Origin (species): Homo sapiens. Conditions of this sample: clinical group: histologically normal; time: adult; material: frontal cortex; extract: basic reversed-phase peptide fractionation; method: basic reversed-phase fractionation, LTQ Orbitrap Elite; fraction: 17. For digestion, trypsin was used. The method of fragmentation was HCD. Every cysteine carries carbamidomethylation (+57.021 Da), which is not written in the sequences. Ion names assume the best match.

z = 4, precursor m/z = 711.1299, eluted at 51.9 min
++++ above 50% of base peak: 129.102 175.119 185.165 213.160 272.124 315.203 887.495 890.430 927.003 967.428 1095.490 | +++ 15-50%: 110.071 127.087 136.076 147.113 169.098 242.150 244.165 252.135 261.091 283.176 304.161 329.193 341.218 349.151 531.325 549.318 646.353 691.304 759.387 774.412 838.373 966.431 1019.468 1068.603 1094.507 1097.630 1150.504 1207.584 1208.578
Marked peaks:
y1	175.119
y5	531.325
y6	646.353
y7	774.412
y8	887.495
y10	1097.630
y10^2	549.318
y17^2	927.003
y3-H2O	329.193
internal-GPP	252.135
internal-PGK	283.176
immonium H	110.071
ID: EPASGPPAPGKPPHISSHPLLQDLAATR
Conf.: 0.90
Other candidates: none
Chemical formula: C126H201N37O38
Theoretical neutral mass: 2840.4933 Da
Mass error: -1.0 ppm
Matched intensity: 27%
Cleavages seen: 7 of 27
Observed mass: 2840.490 Da